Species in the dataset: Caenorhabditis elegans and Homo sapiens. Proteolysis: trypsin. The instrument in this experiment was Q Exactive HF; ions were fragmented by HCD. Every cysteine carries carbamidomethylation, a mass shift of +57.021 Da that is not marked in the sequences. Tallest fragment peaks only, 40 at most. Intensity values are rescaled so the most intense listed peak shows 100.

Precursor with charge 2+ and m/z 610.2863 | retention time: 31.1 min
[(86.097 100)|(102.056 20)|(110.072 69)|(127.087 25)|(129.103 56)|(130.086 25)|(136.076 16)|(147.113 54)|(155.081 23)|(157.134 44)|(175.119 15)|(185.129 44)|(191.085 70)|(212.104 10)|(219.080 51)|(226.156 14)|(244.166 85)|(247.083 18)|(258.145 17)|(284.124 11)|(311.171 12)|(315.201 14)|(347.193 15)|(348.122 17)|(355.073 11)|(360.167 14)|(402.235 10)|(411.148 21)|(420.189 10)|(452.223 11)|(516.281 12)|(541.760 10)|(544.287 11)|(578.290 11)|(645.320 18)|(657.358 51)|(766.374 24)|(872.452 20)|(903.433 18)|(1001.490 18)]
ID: M[+15.9949]AENLENSAPK
Match confidence: 0.99
Chemical formula: C49H82N14O20S | Intensity explained: 58% | Bond coverage: 8 of 10 | Neutral mass: 1218.558 Da | Order not shown by the fragments: M1-A2, N4-L5
Assigned peaks: 86.097: imm. L/I, 102.056: imm. E, 129.103: y1-H2O, 130.086: y1-NH3, 147.113: y1, 155.081: b2-CH4SO, 191.085: a2, 219.080: b2, 226.156: y2-H2O, 244.166: y2, 284.124: b3-CH4SO, 315.201: y3, 348.122: b3, 402.235: y4, 516.281: y5, 578.290: precursor-CH4SO^2, 645.320: y6, 872.452: y8, 1001.490: y9